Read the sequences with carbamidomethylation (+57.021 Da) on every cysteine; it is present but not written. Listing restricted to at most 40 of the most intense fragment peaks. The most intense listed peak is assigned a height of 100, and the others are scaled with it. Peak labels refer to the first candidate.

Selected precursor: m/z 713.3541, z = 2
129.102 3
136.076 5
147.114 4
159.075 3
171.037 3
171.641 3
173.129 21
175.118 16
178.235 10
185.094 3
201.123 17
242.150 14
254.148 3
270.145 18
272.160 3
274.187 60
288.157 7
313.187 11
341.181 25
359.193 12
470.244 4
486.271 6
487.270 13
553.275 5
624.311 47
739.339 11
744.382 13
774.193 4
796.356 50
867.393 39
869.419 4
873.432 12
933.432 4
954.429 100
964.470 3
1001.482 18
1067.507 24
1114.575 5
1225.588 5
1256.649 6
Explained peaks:
* 136.08 = immonium Y
* 159.08 = int SA
* 173.13 = a2
* 175.12 = y1
* 201.12 = b2
* 254.15 = int LSA-H2O
* 270.15 = b3-H2O
* 272.16 = int LSA
* 288.16 = b3
* 341.18 = b4-H2O
* 359.19 = b4
* 553.28 = y5
* 624.31 = y6
* 739.34 = y7
* 796.36 = y8
* 867.39 = y9
* 873.43 = b10
* 954.43 = y10
* 1067.51 = y11
* 1225.59 = y13
Peptide: SLSALSAGN(+0.98)ASYGAR, confident, 99%
Molecular formula: C59H96N18O23
Precursor mass error: +2.9 ppm
Share of listed intensity explained: 69%
Backbone bonds with an ion: 10 of 14
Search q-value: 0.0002
Protein match: UPF0415 protein C7orf25 homolog (LOC113500758, A0A7E5WAH8)
Residues: 119-133
Measured neutral mass: 1424.694 Da
Order not fixed by the main ion series: S1-L2, S11-A14

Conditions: The study covers Spodoptera frugiperda and Trichoplusia ni. The sample: strain: High Five; material: cells; extract: tryptic peptides, high pH reversed-phase prefractionated; method: MaxQuant Andromeda peak list, HCD FTMS. Peptides were produced with trypsin as the protease. Multiply charged fragments may be listed at their singly charged m/z, since the data were charge-deconvoluted.